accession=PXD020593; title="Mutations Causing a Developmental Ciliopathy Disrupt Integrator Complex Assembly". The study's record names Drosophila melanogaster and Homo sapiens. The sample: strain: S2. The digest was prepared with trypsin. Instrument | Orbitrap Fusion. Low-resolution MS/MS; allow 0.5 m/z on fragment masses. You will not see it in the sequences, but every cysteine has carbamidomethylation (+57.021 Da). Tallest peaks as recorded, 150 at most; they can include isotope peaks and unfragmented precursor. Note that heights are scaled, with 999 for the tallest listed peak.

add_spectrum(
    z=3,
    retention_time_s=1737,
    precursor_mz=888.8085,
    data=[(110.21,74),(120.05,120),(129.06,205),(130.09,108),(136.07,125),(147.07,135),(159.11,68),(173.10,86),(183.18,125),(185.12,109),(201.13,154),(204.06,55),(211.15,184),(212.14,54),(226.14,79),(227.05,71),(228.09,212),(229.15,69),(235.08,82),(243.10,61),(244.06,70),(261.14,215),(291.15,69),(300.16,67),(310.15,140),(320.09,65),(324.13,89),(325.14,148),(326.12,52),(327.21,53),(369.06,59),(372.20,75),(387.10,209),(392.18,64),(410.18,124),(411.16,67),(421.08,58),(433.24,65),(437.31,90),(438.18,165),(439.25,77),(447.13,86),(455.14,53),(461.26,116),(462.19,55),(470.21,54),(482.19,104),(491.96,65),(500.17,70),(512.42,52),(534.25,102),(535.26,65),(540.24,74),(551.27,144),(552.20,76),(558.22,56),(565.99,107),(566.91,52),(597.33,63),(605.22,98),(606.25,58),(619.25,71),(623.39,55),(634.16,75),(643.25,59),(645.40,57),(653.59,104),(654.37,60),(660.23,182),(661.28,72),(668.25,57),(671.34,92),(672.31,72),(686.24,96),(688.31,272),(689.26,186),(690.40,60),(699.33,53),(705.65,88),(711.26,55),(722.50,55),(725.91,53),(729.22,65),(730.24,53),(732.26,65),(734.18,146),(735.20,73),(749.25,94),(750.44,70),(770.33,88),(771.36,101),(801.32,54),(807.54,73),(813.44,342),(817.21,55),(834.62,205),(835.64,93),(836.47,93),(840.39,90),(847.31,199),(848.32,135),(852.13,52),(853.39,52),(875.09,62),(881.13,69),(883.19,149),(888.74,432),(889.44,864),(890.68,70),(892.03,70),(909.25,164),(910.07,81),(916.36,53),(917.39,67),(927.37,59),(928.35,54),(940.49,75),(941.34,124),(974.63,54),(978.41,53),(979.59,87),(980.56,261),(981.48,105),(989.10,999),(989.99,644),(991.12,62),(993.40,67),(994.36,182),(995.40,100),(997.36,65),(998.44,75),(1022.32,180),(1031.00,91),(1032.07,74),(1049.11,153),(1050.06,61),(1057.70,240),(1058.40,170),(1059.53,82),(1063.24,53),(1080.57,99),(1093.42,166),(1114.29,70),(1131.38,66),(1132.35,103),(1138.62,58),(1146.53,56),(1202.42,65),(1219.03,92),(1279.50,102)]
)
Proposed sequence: LNPLLHPPDPIVINHFIESGAENK
Est. probability: 99%
Modified residues: none | Calculated mass: 2663.4071 Da | Matched intensity: 31% | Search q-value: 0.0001 | Precursor neutral mass: 2663.404 Da
What each peak is: y18 2+ at 989.10, y22 3+ at 813.44, b6 at 688.31, y19 2+ at 1057.70, y2 at 261.14, b2 at 228.09, y15 2+ at 834.62, y1-H2O at 129.06, y8 at 847.31, y9 at 994.36, b4 at 438.18, b3 at 325.14, y7 at 734.18, b5 at 551.27, y1 at 147.07, y8 isotope at 848.32, a4 at 410.18, imm. F at 120.05, y4 at 461.26, b5-NH3 at 534.25, y9 isotope at 995.40, y6 at 605.22, y22 2+ at 1219.03, b18 2+ at 1031.00, y17 2+ at 940.49, y7 isotope at 735.20, y2-NH3 at 244.06, y5-H2O at 500.17, y10 at 1131.38, y2-H2O at 243.10